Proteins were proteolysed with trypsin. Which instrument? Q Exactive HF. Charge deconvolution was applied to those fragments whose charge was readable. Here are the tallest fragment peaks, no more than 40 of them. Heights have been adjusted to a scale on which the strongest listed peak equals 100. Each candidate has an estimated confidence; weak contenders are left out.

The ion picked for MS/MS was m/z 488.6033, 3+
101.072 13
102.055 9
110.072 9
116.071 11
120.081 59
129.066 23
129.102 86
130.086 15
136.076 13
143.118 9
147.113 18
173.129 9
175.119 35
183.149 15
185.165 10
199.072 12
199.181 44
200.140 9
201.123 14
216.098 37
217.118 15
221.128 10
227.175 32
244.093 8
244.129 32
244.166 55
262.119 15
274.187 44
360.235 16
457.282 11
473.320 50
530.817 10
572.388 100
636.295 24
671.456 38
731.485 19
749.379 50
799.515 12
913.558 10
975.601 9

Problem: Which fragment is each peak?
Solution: 101.072: imm Q, 120.081: imm F, 175.119: y1, 199.072: b2-NH3, 216.098: b2, 360.235: y2, 457.282: y7++, 473.320: y3, 530.817: y8++, 572.388: y4, 671.456: y5, 799.515: y6, 913.558: y7

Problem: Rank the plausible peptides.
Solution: TNSTFNQVVLK(cam)R
How sure: 0.90
Other possibilities: -

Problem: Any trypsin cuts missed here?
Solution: The peptide contains none.

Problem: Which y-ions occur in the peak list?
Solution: y1, y2, y3, y4, y5, y6, y7 and y8.

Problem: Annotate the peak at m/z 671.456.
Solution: Identity of m/z 671.456: y5 - the last 5 residues (VVLKR), charge 1+.